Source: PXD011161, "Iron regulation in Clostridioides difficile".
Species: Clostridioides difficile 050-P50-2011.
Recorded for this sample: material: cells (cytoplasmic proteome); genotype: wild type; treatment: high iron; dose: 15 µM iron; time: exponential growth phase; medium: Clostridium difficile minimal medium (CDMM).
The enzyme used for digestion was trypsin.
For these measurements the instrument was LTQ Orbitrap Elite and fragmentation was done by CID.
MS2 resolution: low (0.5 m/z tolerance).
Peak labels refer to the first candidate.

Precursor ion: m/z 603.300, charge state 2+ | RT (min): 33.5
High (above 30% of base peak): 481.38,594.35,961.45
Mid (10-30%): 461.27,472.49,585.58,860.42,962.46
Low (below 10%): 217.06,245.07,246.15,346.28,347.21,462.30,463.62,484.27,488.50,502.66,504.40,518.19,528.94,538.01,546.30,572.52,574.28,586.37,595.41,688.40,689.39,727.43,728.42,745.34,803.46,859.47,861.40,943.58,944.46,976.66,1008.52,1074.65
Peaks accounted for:
mz,ion
246.15,y2 +AR
347.21,y3 +T
461.27,y4 +N
574.28,y5 +I
688.40,y6 +N
803.46,y7 +D
860.42,y8 +G
961.45,y9 +T
481.38,y9 2+
1074.65,y10 +L
538.01,y10 2+
245.07,b2 +ML
346.28,b3 +T
518.19,b5 +GD
745.34,b7 +NI
859.47,b8 +N
472.49,y9-H2O 2+
727.43,b7-H2O
728.42,b7-NH3
217.06,a2
594.35,precursor-H2O 2+
462.30,y4 iso1
689.39,y6 iso1
861.40,y8 iso1
962.46,y9 iso1
Call: MLTGDNINTAR
Certainty: 99%
Also possible: none found
PTMs: none
Calculated mass: 1204.5870 Da
Backbone bonds with an ion: 9 of 10
Residues the ladder does not order: A10-R11